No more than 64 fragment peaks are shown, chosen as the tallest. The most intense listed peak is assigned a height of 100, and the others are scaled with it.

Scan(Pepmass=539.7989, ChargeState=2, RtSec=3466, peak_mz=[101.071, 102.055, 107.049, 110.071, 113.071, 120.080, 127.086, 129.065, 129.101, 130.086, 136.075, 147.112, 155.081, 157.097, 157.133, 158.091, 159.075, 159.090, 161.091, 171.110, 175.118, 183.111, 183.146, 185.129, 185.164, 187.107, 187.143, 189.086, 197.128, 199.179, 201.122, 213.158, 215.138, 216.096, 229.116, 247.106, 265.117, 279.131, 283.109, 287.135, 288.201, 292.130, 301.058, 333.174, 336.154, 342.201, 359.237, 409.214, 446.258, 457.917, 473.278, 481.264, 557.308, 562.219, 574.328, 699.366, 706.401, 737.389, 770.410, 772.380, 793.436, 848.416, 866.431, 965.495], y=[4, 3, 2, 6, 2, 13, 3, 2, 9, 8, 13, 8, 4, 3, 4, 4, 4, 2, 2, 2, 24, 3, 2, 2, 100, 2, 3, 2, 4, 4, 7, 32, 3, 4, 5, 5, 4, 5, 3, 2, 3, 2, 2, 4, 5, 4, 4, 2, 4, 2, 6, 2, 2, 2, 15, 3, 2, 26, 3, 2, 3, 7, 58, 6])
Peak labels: 185.164 = a2 | 866.431 = y7 | 213.158 = b2 | 737.389 = y6 | 175.118 = y1 | 574.328 = y5 | 136.075 = imm. Y | 848.416 = y7-H2O | 201.122 = int VE-CO | 965.495 = y8 | 473.278 = y4 | 247.106 = int YT-H2O | 229.116 = int VE | 157.133 = int AL-CO | 342.201 = b3 | 216.096 = int TN | 265.117 = int YT | 359.237 = y3 | 158.091 = y1-NH3 | 102.055 = imm. E | 288.201 = y2 | 185.129 = int AL | 287.135 = int TNA
Sequences that fit:
* LVEYTNALR 99%
Share of listed intensity explained: 70%
Bond coverage: 8 of 8
Measured neutral mass: 1077.583 Da
Stretches of unproven order: none

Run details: The protease here was trypsin. Mass spectrometer Q Exactive, fragmentation HCD.